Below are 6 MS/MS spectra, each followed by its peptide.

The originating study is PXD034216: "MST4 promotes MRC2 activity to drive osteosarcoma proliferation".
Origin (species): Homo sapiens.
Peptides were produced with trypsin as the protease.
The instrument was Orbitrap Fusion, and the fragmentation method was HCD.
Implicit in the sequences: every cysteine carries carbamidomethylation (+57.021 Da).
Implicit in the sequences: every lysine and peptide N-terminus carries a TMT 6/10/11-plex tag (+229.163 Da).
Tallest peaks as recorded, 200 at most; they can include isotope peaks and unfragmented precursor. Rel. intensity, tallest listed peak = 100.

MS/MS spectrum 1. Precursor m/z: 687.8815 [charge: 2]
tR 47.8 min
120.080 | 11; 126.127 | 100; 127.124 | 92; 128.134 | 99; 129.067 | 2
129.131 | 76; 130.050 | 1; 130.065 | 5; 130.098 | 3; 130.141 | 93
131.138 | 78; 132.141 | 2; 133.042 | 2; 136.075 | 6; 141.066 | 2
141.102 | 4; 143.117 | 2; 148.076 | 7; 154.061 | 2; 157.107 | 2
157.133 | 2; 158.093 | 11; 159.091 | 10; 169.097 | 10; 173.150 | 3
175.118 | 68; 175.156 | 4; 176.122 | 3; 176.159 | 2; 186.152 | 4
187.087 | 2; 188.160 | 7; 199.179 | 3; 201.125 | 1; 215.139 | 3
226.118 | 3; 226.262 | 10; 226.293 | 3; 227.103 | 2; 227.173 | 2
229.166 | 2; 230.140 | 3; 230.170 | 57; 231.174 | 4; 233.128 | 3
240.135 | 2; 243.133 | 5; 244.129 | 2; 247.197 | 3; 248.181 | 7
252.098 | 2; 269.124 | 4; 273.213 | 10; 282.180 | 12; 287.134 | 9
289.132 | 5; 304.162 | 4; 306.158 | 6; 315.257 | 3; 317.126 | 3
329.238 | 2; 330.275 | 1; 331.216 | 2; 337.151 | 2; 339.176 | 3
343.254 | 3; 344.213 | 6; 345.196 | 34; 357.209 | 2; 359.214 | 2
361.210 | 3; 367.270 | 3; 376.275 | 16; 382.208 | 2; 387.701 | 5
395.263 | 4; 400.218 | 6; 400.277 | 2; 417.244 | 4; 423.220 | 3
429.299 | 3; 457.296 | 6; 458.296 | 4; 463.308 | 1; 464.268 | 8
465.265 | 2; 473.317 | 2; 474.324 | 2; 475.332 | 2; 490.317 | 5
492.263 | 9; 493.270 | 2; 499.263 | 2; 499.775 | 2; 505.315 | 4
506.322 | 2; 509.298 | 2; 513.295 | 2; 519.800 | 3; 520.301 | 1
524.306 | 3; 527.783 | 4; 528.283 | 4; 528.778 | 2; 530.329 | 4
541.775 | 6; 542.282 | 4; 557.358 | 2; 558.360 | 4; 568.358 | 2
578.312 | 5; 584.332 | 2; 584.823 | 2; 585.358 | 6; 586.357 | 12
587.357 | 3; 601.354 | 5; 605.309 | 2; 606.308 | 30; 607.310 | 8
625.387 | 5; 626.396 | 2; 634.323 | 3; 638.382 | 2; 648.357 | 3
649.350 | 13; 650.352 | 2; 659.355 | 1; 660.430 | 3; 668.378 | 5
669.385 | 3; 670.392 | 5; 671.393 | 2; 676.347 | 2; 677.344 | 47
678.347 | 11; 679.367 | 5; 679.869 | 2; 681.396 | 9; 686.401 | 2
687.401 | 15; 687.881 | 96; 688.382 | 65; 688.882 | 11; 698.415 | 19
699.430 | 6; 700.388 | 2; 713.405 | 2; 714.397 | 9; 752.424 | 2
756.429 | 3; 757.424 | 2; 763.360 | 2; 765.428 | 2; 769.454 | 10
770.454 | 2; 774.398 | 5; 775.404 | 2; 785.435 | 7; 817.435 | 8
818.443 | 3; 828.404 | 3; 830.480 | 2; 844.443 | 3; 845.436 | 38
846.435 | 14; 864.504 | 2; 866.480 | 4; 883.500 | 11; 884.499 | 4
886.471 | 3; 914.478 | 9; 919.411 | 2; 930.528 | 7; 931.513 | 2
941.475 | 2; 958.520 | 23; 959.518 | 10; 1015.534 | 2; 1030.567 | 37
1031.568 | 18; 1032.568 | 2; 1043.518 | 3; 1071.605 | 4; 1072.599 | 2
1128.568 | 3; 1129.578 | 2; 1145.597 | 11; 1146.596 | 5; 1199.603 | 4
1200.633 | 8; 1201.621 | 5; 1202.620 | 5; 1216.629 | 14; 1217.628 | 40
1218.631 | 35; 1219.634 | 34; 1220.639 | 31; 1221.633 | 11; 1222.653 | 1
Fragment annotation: immonium F 120.080, tag reporter 126.127, tag reporter 127.124, tag reporter 128.134, tag reporter 129.131, tag reporter 130.141, tag reporter 131.138, tag reporter M+1 132.141, int AP-28 141.102, y1-18 157.107, y1-17 158.093, int AP 169.097, y1 175.118, y1 M+1 176.122, int LL-28 199.179, int LE-28 215.139, int LL 227.173, cleaved tag 230.170, cleaved tag M+1 231.174, int APA 240.135, int LE 243.133, int PAL 282.180, y2-17 287.134, y2 304.162, b1 345.196, int PALL 395.263, y3-17 400.218, y3 417.244, a2 464.268, b2 492.263, b2 M+1 493.270, y4-17 513.295, int PALLE 524.306, y4 530.329, a3 578.312, y5-17 584.332, b3 606.308, b3 M+1 607.310, a4 649.350, a4 M+1 650.352, b4 677.344, b4 M+1 678.347, precursor-17^2+ 679.367, precursor-17^2+ M+1 679.869, y6-17 681.396, precursor^2+ 687.881, precursor^2+ M+1 688.382, precursor^2+ M+2 688.882, y6 698.415, y7-17 752.424, y7 769.454, y7 M+1 770.454, b5 774.398, b5 M+1 775.404, a6 817.435, a6 M+1 818.443, b6-17 828.404, b6 845.436, b6 M+1 846.435, y8-17 866.480, y8 883.500, y8 M+1 884.499, a7 930.528, b7 958.520, b7 M+1 959.518, y9 1030.567, y9 M+1 1031.568, y9 M+2 1032.568, b8 1071.605, b9 1200.633
Top hit: DFNAPALLER
ID confidence: 99%
Next best: -
Monoisotopic mass: 1373.7506 Da
Species: Homo sapiens

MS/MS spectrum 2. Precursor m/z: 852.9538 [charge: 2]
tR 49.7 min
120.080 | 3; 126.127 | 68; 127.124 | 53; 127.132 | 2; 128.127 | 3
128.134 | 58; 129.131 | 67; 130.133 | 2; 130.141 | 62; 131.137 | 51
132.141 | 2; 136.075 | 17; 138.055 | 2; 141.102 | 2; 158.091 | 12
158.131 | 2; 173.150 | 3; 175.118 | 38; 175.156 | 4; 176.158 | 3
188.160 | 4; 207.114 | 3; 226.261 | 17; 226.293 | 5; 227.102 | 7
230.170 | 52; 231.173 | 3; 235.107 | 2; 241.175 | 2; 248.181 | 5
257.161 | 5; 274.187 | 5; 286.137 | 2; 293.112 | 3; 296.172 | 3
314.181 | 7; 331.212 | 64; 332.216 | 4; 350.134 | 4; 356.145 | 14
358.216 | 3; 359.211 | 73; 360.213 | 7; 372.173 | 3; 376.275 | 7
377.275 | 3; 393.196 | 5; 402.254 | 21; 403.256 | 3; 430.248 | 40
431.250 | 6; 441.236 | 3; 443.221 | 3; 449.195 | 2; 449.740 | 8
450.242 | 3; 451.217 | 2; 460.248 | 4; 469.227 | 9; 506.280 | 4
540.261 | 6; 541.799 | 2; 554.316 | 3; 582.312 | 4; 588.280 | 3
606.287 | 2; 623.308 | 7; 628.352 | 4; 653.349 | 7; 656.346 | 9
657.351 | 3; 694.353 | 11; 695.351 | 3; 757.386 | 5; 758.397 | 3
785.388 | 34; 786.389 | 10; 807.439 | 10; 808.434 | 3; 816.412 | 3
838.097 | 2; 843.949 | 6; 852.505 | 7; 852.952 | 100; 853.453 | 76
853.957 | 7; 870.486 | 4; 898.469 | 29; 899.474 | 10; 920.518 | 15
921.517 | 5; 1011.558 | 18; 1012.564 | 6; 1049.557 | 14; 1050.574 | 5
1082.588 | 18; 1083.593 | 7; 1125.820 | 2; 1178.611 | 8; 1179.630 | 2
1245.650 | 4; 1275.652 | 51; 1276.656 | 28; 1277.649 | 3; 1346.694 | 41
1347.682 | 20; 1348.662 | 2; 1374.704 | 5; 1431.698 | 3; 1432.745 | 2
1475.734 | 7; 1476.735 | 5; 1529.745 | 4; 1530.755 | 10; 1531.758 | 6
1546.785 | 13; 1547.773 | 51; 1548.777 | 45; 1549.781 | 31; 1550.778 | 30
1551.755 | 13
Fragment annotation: tag reporter 126.127, tag reporter 127.124, tag reporter 127.132, tag reporter 128.127, tag reporter 128.134, tag reporter 129.131, tag reporter 130.133, tag reporter 130.141, tag reporter 131.137, tag reporter M+1 132.141, immonium Y 136.075, y1-17 158.091, y1 175.118, int AY-28 207.114, int PE 227.102, cleaved tag 230.170, cleaved tag M+1 231.173, int AY 235.107, y2-17 257.161, y2 274.187, int EGV 286.137, int YE 293.112, y3-17 314.181, y3 331.212, y3 M+1 332.216, int YEG 350.134, int PEE 356.145, b1 359.211, b1 M+1 360.213, int EEL 372.173, a2 402.254, a2 M+1 403.256, b2 430.248, b2 M+1 431.250, y4-17 443.221, y4 460.248, int PEEL 469.227, int PEELL 582.312, y5-17 606.287, y5 623.308, a4 628.352, int PEELLA 653.349, b4 656.346, b4 M+1 657.351, y6 694.353, y6 M+1 695.351, a5 757.386, a5 M+1 758.397, b5 785.388, b5 M+1 786.389, y7 807.439, precursor-18^2+ 843.949, precursor^2+ 852.952, precursor^2+ M+1 853.453, precursor^2+ M+2 853.957, b6 898.469, b6 M+1 899.474, y8 920.518, y8 M+1 921.517, b7 1011.558, b7 M+1 1012.564, y9 1049.557, b8 1082.588, b8 M+1 1083.593, y10 1178.611, b9 1245.650, y11 1275.652, y11 M+1 1276.656, y11 M+2 1277.649, y12 1346.694, b10 1374.704, b11 1431.698
Top hit: EAPEELLAYEGVR
ID confidence: 99%
Next best: -
Monoisotopic mass: 1703.8933 Da
Species: Homo sapiens

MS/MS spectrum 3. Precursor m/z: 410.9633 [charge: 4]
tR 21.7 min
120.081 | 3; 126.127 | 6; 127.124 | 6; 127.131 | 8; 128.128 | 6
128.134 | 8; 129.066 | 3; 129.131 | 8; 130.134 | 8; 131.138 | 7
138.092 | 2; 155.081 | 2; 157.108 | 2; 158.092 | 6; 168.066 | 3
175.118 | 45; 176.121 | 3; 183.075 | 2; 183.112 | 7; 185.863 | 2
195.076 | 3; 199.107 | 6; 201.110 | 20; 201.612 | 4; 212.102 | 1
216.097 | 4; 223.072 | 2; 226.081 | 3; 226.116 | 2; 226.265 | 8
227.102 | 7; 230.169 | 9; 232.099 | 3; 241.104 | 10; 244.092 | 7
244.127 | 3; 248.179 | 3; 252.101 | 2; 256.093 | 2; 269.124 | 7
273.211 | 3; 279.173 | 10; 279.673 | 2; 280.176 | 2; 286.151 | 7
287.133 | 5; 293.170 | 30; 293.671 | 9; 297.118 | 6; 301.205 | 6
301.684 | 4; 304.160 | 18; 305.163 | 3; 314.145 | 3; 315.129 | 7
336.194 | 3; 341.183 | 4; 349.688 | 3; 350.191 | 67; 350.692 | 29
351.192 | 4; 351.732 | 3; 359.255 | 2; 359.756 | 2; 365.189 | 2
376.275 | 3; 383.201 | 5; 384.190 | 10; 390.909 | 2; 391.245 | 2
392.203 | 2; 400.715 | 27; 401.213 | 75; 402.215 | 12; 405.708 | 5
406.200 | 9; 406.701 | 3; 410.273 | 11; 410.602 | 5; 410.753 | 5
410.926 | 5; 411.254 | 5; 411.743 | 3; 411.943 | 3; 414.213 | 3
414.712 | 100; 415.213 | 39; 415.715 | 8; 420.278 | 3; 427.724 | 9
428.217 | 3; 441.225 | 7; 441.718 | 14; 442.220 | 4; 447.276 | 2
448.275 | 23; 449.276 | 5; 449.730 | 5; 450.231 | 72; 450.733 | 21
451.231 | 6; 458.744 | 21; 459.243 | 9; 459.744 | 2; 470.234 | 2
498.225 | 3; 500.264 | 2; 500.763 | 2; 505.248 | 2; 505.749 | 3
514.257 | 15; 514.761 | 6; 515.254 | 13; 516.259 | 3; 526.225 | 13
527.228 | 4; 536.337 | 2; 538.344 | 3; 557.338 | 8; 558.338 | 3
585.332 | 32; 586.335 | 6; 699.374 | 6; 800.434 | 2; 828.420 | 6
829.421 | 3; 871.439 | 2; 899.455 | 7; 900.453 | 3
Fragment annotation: immonium F 120.081, tag reporter 126.127, tag reporter 127.124, tag reporter 127.131, tag reporter 128.128, tag reporter 128.134, tag reporter 129.131, tag reporter 130.134, tag reporter 131.138, y1-18 157.108, y1-17 158.092, y1 175.118, y1 M+1 176.121, int PE-28 199.107, y3^2+ 201.110, y3^2+ M+1 201.612, int NP 212.102, int NE-28 216.097, int NE-18 226.081, int PE 227.102, cleaved tag 230.169, int NE 244.092, a1 273.211, y2-18 286.151, y2-17 287.133, b3^2+ 293.170, b3^2+ M+1 293.671, int NEA-18 297.118, b1 301.205, y2 304.160, y2 M+1 305.163, int NEA 315.129, b4-18^2+ 341.183, b4^2+ 350.191, b4^2+ M+1 350.692, b4^2+ M+2 351.192, y3-18 383.201, y3-17 384.190, y3 401.213, y3 M+1 402.215, b5-18^2+ 405.708, b5-17^2+ 406.200, b5-17^2+ M+1 406.701, b5^2+ 414.712, b5^2+ M+1 415.213, b5^2+ M+2 415.715, a2 420.278, b6-18^2+ 441.225, b6-17^2+ 441.718, b6-17^2+ M+1 442.220, b2 448.275, b2 M+1 449.276, b6^2+ 450.231, b6^2+ M+1 450.733, b6^2+ M+2 451.231, y4-17 498.225, b7-17^2+ 505.749, b7^2+ 514.257, b7^2+ M+1 514.761, y4 515.254, y4 M+1 516.259, a3 557.338, a3 M+1 558.338, b3 585.332, b3 M+1 586.335, b4 699.374, b5 828.420, b5 M+1 829.421, b6 899.455, b6 M+1 900.453
Top hit: AFHNEAQVNPER
ID confidence: 99%
Next best: -
Monoisotopic mass: 1639.8270 Da
Species: Homo sapiens

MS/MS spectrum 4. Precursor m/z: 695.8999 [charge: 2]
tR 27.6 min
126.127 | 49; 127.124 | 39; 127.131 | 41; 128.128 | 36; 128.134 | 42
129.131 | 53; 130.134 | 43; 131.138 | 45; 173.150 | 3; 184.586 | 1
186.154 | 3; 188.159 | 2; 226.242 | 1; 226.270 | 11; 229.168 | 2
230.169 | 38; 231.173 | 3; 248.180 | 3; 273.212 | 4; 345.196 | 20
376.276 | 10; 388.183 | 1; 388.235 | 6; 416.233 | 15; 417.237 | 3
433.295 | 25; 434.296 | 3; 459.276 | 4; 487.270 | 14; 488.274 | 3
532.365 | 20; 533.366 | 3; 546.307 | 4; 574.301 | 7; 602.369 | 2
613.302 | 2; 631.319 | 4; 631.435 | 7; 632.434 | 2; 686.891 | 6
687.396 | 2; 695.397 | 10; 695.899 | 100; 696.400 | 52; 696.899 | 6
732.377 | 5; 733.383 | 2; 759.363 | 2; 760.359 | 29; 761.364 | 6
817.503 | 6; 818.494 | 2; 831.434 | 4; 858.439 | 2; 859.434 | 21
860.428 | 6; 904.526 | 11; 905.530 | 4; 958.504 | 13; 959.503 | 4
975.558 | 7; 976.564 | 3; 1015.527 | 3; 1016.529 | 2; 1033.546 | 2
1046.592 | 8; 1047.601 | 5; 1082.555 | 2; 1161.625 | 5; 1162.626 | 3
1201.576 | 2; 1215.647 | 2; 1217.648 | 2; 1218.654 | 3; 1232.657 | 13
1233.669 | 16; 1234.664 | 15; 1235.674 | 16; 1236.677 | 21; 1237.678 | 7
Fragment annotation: tag reporter 126.127, tag reporter 127.124, tag reporter 127.131, tag reporter 128.128, tag reporter 128.134, tag reporter 129.131, tag reporter 130.134, tag reporter 131.138, cleaved tag 230.169, cleaved tag M+1 231.173, b1 345.196, y1 376.276, a2 388.235, b2 416.233, b2 M+1 417.237, y2 433.295, y2 M+1 434.296, a3 459.276, b3 487.270, b3 M+1 488.274, y3 532.365, y3 M+1 533.366, a4 546.307, b4 574.301, b5-18 613.302, b5 631.319, y4 631.435, y4 M+1 632.434, precursor-18^2+ 686.891, precursor-18^2+ M+1 687.396, precursor^2+ 695.899, precursor^2+ M+1 696.400, precursor^2+ M+2 696.899, b6 760.359, b6 M+1 761.364, y6 817.503, a7 831.434, b7 859.434, y7 904.526, y7 M+1 905.530, b8 958.504, b8 M+1 959.503, y8 975.558, y8 M+1 976.564, b9 1015.527, b9 M+1 1016.529, y9 1046.592, y9 M+1 1047.601
Top hit: DAASGEVVGK
ID confidence: 99%
Next best: -
Monoisotopic mass: 1389.7869 Da
Species: Homo sapiens

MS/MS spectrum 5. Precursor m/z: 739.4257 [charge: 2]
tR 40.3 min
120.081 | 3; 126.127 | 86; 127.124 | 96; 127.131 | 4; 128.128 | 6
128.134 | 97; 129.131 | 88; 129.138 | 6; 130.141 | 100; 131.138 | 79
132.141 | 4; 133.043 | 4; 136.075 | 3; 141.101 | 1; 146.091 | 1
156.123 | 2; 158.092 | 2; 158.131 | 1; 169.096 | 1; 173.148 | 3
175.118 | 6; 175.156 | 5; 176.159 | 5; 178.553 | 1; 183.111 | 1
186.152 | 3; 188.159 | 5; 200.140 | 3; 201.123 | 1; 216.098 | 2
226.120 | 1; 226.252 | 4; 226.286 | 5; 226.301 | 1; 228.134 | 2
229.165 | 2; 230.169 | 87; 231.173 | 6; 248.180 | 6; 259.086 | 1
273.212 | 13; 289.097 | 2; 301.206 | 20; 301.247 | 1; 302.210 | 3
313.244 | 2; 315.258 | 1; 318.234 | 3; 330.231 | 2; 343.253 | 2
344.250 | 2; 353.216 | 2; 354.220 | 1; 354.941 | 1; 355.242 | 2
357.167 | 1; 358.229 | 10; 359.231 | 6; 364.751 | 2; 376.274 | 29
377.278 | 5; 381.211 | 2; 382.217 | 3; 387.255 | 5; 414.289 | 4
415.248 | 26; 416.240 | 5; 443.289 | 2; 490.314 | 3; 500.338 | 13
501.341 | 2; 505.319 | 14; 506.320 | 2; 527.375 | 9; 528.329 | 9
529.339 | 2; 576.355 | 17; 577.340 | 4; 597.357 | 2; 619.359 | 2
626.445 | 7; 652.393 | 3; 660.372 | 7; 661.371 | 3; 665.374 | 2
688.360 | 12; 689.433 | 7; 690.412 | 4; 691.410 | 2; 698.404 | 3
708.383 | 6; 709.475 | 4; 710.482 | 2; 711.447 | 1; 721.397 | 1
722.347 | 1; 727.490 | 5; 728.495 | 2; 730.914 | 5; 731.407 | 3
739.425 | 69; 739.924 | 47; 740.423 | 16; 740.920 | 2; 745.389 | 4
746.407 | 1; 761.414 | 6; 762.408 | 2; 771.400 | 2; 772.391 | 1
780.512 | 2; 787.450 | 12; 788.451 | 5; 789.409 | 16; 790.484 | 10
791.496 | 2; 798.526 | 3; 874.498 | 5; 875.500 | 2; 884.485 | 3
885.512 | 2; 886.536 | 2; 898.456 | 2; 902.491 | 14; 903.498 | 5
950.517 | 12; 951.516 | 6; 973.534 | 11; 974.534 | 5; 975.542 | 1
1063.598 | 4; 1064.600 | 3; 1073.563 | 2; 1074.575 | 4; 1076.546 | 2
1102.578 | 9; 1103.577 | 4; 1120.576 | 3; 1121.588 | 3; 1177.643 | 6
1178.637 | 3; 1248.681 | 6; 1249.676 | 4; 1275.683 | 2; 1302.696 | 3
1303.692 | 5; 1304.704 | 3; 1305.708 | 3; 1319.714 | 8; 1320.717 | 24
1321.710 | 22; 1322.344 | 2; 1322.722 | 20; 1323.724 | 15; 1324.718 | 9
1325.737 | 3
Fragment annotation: tag reporter 126.127, tag reporter 127.124, tag reporter 127.131, tag reporter 128.128, tag reporter 128.134, tag reporter 129.131, tag reporter 129.138, tag reporter 130.141, tag reporter 131.138, tag reporter M+1 132.141, immonium C(cam) 133.043, int NL-28 200.140, int NL 228.134, cleaved tag 230.169, cleaved tag M+1 231.173, a1 273.212, b1 301.206, b1 M+1 302.210, y1 376.274, y1 M+1 377.278, a2 387.255, b2 415.248, a3 500.338, a3 M+1 501.341, y2 505.319, y2 M+1 506.320, b3 528.329, y3 576.355, a4 660.372, a4 M+1 661.371, b4 688.360, y4 689.433, precursor-17^2+ 730.914, precursor^2+ 739.425, precursor^2+ M+1 739.924, precursor^2+ M+2 740.423, precursor^2+ M+3 740.920, a5 761.414, b5-18 771.400, b5-17 772.391, b5 789.409, y5 790.484, a6 874.498, a6 M+1 875.500, b6-18 884.485, b6 902.491, b6 M+1 903.498, y6 950.517, y6 M+1 951.516, b7 973.534, b7 M+1 974.534, b7 M+2 975.542, y7 1063.598, y7 M+1 1064.600, a8 1074.575, b8 1102.578, b8 M+1 1103.577, y8 1177.643, y8 M+1 1178.637
Top hit: ANLCTLAEK
ID confidence: 99%
Next best: -
Monoisotopic mass: 1476.8376 Da
Species: Homo sapiens

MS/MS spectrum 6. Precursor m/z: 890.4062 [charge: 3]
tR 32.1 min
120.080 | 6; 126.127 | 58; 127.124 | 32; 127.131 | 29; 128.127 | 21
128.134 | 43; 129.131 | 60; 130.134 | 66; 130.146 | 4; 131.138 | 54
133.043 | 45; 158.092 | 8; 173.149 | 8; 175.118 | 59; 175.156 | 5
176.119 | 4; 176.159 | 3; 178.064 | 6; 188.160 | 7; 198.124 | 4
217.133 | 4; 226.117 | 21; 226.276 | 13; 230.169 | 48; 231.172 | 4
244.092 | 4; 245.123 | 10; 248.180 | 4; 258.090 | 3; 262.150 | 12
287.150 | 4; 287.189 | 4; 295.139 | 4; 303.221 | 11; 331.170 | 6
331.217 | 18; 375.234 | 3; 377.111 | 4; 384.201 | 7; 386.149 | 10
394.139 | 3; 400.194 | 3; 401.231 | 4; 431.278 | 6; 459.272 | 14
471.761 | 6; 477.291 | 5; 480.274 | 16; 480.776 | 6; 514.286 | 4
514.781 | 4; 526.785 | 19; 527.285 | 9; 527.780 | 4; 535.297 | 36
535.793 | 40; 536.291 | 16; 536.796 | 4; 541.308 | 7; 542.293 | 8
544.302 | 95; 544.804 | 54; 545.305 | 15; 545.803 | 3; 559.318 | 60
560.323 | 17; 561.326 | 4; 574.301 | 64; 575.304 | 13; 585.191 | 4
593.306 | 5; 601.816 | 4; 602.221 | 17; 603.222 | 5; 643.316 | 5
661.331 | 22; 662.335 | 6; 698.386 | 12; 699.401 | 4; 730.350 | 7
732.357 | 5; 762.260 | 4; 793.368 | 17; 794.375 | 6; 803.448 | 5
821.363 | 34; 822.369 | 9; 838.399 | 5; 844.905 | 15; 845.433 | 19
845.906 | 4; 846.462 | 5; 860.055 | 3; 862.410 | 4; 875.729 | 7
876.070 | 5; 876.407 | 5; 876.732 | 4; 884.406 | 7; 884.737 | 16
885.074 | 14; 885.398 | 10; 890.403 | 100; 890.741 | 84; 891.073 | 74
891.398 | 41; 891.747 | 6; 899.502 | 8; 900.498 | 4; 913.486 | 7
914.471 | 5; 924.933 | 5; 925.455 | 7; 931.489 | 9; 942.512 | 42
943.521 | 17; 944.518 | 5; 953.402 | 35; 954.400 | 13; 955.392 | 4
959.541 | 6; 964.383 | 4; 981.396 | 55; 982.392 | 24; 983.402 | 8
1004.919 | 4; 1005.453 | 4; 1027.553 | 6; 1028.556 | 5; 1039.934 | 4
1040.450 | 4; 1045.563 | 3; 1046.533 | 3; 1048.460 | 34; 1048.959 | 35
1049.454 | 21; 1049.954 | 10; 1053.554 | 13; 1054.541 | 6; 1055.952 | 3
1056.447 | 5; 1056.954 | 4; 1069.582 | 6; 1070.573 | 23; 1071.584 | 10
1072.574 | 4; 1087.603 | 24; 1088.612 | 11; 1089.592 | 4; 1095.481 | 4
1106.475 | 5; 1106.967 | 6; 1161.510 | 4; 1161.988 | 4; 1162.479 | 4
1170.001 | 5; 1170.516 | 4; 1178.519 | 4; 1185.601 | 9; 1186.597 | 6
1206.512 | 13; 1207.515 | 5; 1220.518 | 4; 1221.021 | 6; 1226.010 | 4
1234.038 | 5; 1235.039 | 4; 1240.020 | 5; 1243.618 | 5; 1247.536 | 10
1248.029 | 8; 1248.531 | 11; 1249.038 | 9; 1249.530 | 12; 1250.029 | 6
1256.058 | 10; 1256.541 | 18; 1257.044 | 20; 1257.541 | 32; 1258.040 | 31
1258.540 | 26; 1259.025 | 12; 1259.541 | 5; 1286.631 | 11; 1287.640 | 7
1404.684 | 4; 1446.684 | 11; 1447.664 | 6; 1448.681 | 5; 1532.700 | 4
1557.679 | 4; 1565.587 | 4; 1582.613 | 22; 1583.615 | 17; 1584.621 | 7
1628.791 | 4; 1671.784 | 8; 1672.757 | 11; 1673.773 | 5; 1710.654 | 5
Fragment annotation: immonium F 120.080, tag reporter 126.127, tag reporter 127.124, tag reporter 127.131, tag reporter 128.127, tag reporter 128.134, tag reporter 129.131, tag reporter 130.134, tag reporter 130.146, tag reporter 131.138, immonium C(cam) 133.043, y1-17 158.092, y1 175.118, int PQ-28 198.124, int PQ 226.117, cleaved tag 230.169, cleaved tag M+1 231.172, int QD 244.092, y2-17 245.123, int CP 258.090, y2 262.150, a1 303.221, b1 331.217, y3 375.234, int CTD 377.111, int CPQ 386.149, int PFR 401.231, a2 431.278, b2 459.272, y8-17^2+ 471.761, y8^2+ 480.274, y8^2+ M+1 480.776, y9-18^2+ 535.297, y9-17^2+ 535.793, y9-17^2+ M+1 536.291, y9-17^2+ M+2 536.796, y5-18 541.308, y5-17 542.293, y9^2+ 544.302, y9^2+ M+1 544.804, y9^2+ M+2 545.305, y9^2+ M+3 545.803, y5 559.318, y5 M+1 560.323, y5 M+2 561.326, b3 574.301, b3 M+1 575.304, y10-17^2+ 593.306, y10^2+ 601.816, int PQCTD 602.221, int PQCTD M+1 603.222, b4-18 643.316, b4 661.331, b4 M+1 662.335, y6-17 698.386, y12^2+ 732.357, a5 793.368, a5 M+1 794.375, b5 821.363, b5 M+1 822.369, y14^2+ 844.905, precursor-18^3+ 884.406, precursor-17^3+ 884.737, precursor-17^3+ M+1 885.074, precursor^3+ 890.403, precursor^3+ M+1 890.741, precursor^3+ M+2 891.073, y15^2+ 924.933, y8-17 942.512, y8-17 M+1 943.521, y8-17 M+2 944.518, a6 953.402, a6 M+1 954.400, y8 959.541, b6 981.396, b6 M+1 982.392, b6 M+2 983.402, y17-17^2+ 1039.934, y17^2+ 1048.460, y17^2+ M+1 1048.959, y17^2+ M+2 1049.454, y17^2+ M+3 1049.954, b15^2+ 1055.952, b15^2+ M+1 1056.447, b15^2+ M+2 1056.954, y9-18 1069.582, y9-17 1070.573, y9-17 M+1 1071.584, y9 1087.603, y9 M+1 1088.612, b16-18^2+ 1095.481, y19^2+ 1170.001, y10-17 1185.601, y10-17 M+1 1186.597, b8 1206.512, b8 M+1 1207.515, y11-17 1286.631, y11-17 M+1 1287.640, y12-17 1446.684, b11-17 1565.587, b11 1582.613, b11 M+1 1583.615, b11 M+2 1584.621, y14-17 1671.784, b12 1710.654
Top hit: TQDSCCPQCTDQPFRPSLSR
ID confidence: 99%
Next best: -
Monoisotopic mass: 2668.1995 Da
Species: Homo sapiens